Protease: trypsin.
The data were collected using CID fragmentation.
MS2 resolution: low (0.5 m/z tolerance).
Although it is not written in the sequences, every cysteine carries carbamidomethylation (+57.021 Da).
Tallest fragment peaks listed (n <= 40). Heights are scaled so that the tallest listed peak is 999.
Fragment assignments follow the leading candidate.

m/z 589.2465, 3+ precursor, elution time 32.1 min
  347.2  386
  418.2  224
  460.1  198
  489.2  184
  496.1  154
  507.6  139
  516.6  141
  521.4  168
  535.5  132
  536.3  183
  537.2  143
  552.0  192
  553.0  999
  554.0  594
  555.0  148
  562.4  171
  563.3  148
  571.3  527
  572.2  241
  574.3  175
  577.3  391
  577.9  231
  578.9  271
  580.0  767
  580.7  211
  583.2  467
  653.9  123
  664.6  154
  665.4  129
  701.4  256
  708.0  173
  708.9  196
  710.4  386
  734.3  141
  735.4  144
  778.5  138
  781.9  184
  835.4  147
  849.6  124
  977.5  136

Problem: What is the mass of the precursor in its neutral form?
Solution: In daltons, 1764.718, from (m/z − 1.00728) × 3.

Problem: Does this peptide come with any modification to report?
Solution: No modification to report.

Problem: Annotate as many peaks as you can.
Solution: y3 (347.2), y4 (460.1), y5 (574.3), y6 (734.3), y7 (835.4), y7²⁺ (418.2), y12²⁺ (708.9), b9²⁺ (516.6), b11²⁺ (653.9), b12²⁺ (710.4), b12-H2O²⁺ (701.4)

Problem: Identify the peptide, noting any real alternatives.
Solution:
* FMAHDEAETCNIGDR, confident

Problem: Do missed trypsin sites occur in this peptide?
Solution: No site was missed.

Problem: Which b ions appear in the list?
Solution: b9, b11 and b12.